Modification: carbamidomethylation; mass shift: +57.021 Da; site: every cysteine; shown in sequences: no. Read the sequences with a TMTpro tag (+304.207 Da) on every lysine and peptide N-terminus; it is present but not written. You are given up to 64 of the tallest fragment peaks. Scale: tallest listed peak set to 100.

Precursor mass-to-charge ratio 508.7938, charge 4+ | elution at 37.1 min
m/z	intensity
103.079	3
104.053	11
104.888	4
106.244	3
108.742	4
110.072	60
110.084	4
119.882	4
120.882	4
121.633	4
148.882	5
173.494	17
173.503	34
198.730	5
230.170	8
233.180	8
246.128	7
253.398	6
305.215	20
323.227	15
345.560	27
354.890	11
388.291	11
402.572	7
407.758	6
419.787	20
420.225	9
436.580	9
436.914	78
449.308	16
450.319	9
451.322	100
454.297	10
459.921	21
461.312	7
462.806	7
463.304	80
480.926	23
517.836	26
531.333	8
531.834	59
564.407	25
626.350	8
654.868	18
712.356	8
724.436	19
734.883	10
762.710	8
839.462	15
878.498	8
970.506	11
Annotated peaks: [(104.053, "imm M"), (110.072, "imm H"), (305.215, "cleaved tag"), (354.890, "b4 3+"), (419.787, "b2 2+"), (436.914, "b6 3+"), (451.322, "y1"), (454.297, "b3-H2O 2+"), (463.304, "b3 2+"), (531.834, "b4 2+"), (564.407, "y2"), (654.868, "b6 2+"), (724.436, "y3"), (734.883, "b7 2+"), (839.462, "y4"), (970.506, "y5")]
Plausible peptides:
1. KTSHMDCIK	99%
PTMs: only the fixed ones
Mass error: +1.7 ppm
Explained intensity: 61%
Bond coverage: 7 of 8
Source protein: Serotransferrin (TF, Q29443)
Residues: 60-68
Taxon: Bos taurus

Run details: Species sampled: Mus musculus. Digestion protease: trypsin. Data were collected with HCD fragmentation on Orbitrap Fusion.